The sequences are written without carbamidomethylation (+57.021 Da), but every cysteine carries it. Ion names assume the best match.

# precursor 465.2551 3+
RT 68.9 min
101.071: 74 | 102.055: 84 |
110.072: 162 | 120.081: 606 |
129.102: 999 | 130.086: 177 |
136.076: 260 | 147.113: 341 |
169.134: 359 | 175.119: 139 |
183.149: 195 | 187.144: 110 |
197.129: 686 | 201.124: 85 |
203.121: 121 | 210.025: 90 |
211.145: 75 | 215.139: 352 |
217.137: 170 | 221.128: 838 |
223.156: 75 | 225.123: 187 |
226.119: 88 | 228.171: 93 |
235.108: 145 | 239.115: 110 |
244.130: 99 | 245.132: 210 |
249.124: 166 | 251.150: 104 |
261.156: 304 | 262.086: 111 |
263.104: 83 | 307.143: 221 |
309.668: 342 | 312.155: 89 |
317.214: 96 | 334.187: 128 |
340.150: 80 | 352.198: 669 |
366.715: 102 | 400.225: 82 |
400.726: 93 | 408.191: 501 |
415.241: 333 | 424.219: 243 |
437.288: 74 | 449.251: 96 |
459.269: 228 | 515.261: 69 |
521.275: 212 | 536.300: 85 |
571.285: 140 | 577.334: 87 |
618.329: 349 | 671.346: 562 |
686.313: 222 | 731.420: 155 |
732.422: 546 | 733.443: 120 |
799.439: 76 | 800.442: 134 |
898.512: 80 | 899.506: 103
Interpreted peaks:
* 147.113 = y1 +K
* 307.143 = y2 +C
* 408.191 = y3 +T
* 521.275 = y4 +I
* 618.329 = y5 +P
* 309.668 = y5(2+)
* 215.139 = b2 +IT
* 352.198 = b3 +H
* 129.102 = y1-H2O
* 130.086 = y1-NH3
* 197.129 = b2-H2O
* 334.187 = b3-H2O
* 187.144 = a2
* 312.155 = PVD internal
* 449.251 = THIP internal
* 110.072 = immonium H
Possible identities:
#1 ITHIPVDPITCK (confidence 99%)
Elemental formula: C62H104N16O18S | Mass error: -0.0 ppm | Share of listed intensity explained: 39% | Cleavages seen: 7 of 11 | Measured neutral mass: 1392.743 Da | Order not shown by the fragments: I1-T2, I4-D7
Apparently also in the isolation window: TFIMVKPDGVQR, charge 3, m/z 464.26; its peaks: y1 175.119, b2 249.124, y4 459.269, y6 671.346, y7 799.439, y8 898.512

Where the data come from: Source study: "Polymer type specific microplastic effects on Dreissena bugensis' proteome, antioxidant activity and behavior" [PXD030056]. Organism(s): Dreissena rostriformis bugensis. Conditions of this sample: material: digestive gland. Digested with trypsin. Tandem mass spectra were obtained on Q Exactive HF-X.